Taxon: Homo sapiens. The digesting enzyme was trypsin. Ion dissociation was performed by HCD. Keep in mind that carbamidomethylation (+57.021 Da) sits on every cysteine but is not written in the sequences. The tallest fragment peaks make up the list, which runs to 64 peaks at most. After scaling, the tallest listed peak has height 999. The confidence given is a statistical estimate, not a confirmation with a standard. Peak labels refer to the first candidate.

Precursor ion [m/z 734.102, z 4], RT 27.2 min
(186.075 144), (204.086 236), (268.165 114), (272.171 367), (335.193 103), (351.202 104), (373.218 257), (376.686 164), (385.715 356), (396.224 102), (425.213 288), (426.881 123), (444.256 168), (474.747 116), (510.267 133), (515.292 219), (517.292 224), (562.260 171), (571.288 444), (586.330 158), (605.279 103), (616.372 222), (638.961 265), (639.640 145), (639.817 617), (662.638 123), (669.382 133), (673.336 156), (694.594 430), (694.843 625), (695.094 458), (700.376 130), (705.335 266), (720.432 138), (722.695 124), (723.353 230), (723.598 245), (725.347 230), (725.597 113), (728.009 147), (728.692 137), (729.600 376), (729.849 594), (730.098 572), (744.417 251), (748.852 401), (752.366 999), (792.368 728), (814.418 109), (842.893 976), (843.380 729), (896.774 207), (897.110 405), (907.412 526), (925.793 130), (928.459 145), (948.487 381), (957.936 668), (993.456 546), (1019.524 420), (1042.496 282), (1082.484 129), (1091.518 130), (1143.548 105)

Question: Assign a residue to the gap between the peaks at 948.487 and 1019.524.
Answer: A difference of 71.037 is observed; it matches alanine (A), residue mass 71.037.

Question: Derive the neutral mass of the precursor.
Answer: With 1.00728 as the proton mass, (m/z − 1.00728) × 4 = 2932.379 Da.

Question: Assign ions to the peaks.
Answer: [(268.165, "internal PVA"), (272.171, "y2"), (335.193, "y6++"), (376.686, "b7++"), (385.715, "y7++"), (425.213, "b8++"), (426.881, "y12+++"), (474.747, "b9++"), (510.267, "b10++"), (562.260, "y16+++"), (571.288, "y11++"), (605.279, "y17+++"), (638.961, "y18+++"), (639.817, "y12++"), (662.638, "y19+++"), (669.382, "y6"), (694.594, "y27++++"), (694.843, "y27++++ iso1"), (695.094, "y27++++ iso2"), (705.335, "y13++"), (728.009, "y21+++"), (729.600, "p-H2O++++"), (729.849, "p-NH3++++"), (730.098, "p-NH3++++ iso1"), (748.852, "y14++"), (752.366, "b7"), (792.368, "y15++"), (842.893, "y16++"), (896.774, "y26+++"), (897.110, "y26+++ iso1"), (907.412, "y17++"), (925.793, "y27+++"), (948.487, "b9"), (957.936, "y18++"), (993.456, "y19++"), (1019.524, "b10"), (1082.484, "b21++"), (1091.518, "y21++")]

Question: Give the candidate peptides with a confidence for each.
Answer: (+43.01)-DSPGRPVPVATETSSMHGANETPSGRPR [very strong, 99%]